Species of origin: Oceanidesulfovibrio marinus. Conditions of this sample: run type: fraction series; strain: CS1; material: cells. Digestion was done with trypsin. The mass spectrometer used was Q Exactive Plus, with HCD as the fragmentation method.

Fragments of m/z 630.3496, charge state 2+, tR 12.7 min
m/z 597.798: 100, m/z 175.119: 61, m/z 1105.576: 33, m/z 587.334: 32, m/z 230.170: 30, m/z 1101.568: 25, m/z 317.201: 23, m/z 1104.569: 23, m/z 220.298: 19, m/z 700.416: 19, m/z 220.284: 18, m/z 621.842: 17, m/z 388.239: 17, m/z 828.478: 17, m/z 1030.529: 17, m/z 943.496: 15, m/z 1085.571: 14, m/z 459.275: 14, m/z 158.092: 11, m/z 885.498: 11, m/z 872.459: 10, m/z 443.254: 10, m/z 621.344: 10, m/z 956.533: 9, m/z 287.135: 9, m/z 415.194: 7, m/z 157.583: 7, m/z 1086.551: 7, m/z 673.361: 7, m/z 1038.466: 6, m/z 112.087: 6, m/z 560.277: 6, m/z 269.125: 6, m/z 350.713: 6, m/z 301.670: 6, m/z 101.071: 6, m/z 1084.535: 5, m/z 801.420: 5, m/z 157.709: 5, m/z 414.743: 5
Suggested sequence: [TMT6plex]-SAAQLQGAER
P(correct): 0.99
Lower-ranked matches: none close
Calculated monoisotopic mass: 1258.6833 Da; Mass error: +1.1 ppm; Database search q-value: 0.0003; Organism: Oceanidesulfovibrio marinus; Precursor neutral mass: 1258.685 Da; Order not fixed by the main ion series: none
Labelled peaks: 101.07 (Imm-Q) | 112.09 (Imm-R-NH3) | 158.09 (y1-NH3) | 175.12 (y1) | 230.17 (whole tag) | 287.14 (y2-NH3) | 317.20 (b1) | 388.24 (b2) | 415.19 (y4-NH3) | 459.28 (b3) | 560.28 (y5) | 587.33 (b4) | 621.34 (p-H2O++) | 673.36 (y6) | 700.42 (b5) | 801.42 (y7) | 828.48 (b6) | 872.46 (y8) | 885.50 (b7) | 943.50 (y9) | 956.53 (b8) | 1085.57 (b9)